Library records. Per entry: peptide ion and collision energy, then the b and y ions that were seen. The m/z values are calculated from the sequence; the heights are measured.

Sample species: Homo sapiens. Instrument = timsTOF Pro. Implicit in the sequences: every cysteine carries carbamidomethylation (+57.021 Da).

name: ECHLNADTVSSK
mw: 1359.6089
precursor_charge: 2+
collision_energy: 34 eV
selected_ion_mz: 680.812
moz: [321.177, 420.245, 427.139, 521.293, 540.224, 636.320, 654.266, 707.357, 821.400, 934.484, 941.378, 1040.447, 1071.543]
intensity: [1.00, 0.62, 0.39, 0.47, 0.49, 0.56, 0.72, 0.51, 0.65, 0.36, 0.44, 0.38, 0.55]
ann: ["y3", "y4", "b3", "y5", "b4", "y6", "b5", "y7", "y8", "y9", "b8", "b9", "y10"]

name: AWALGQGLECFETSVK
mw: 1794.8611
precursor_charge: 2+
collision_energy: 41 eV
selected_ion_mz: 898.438
moz: [329.161, 434.261, 442.245, 563.304, 627.325, 684.346, 710.372, 797.430, 870.403, 999.445, 1112.529, 1169.551, 1297.609, 1354.631, 1538.752]
intensity: [0.38, 0.38, 0.60, 0.49, 0.62, 0.28, 0.38, 1.00, 0.24, 0.35, 0.25, 0.19, 0.37, 0.46, 0.27]
ann: ["b3", "y4", "b4", "y5", "b6", "b7", "y6", "b8", "y7", "y8", "y9", "y10", "y11", "y12", "y14"]

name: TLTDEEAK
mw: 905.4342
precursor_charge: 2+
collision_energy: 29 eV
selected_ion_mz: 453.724
moz: [218.150, 347.193, 476.235, 591.262, 689.299, 692.310, 805.394]
intensity: [0.85, 0.64, 0.91, 0.96, 0.73, 1.00, 0.66]
ann: ["y2", "y3", "y4", "y5", "b6", "y6", "y7"]

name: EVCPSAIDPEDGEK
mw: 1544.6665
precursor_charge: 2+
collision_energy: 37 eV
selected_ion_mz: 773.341
moz: [448.204, 573.234, 644.271, 674.299, 789.326, 902.410, 973.447, 1060.479, 1157.532, 1317.563]
intensity: [0.71, 0.91, 0.96, 0.19, 0.87, 0.43, 1.00, 0.73, 0.69, 0.18]
ann: ["y4", "b5", "b6", "y6", "y7", "y8", "y9", "y10", "y11", "y12"]